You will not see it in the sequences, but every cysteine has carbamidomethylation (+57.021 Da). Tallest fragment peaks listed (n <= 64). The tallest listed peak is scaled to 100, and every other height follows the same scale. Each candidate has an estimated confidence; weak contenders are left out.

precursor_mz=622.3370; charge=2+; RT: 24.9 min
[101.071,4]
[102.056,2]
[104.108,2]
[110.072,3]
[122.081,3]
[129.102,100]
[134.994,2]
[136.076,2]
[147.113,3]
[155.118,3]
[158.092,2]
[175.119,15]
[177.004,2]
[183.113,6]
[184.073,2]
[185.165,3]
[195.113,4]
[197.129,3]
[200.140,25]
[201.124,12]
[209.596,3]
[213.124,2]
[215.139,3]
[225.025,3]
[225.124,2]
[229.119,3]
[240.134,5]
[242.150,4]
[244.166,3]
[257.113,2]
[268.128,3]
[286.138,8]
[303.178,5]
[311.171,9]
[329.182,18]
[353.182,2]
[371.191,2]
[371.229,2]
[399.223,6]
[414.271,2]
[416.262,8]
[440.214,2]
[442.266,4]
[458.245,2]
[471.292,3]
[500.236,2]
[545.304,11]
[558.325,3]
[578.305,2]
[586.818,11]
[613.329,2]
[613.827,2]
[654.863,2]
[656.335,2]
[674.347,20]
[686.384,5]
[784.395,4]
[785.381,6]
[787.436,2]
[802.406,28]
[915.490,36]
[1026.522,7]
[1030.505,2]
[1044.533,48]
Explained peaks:
175.119	y1 +R
303.178	y2 +Q
416.262	y3 +L
545.304	y4 +E
674.347	y5 +E
802.406	y6 +Q
915.490	y7 +L
458.245	y7++
1044.533	y8 +E
586.818	y9++ +K
200.140	b2 +AK
329.182	b3 +E
442.266	b4 +L
158.092	y1-NH3
656.335	y5-H2O
784.395	y6-H2O
785.381	y6-NH3
1026.522	y8-H2O
578.305	y9-NH3++
183.113	b2-NH3
311.171	b3-H2O
414.271	a4
613.329	prec-H2O++
613.827	prec-NH3++
242.150	int LQ
353.182	int ELQ-H2O
371.191	int ELQ
371.229	int KEL
500.236	int ELQE
101.071	immonium Q
102.056	immonium E
First choice: AKELQEELQR
Probability correct: 0.99
Molecular formula: C52H90N16O19 | Precursor mass error: +2.1 ppm | Bonds covered: 9 of 9 | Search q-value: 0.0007 | Observed mass: 1242.659 Da | Order not fixed by the main ion series: none

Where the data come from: Taxonomy: Macrostomum lignano. Sample details: strain: DV1. Digestion: trypsin. Spectra were recorded on Q Exactive using HCD fragmentation.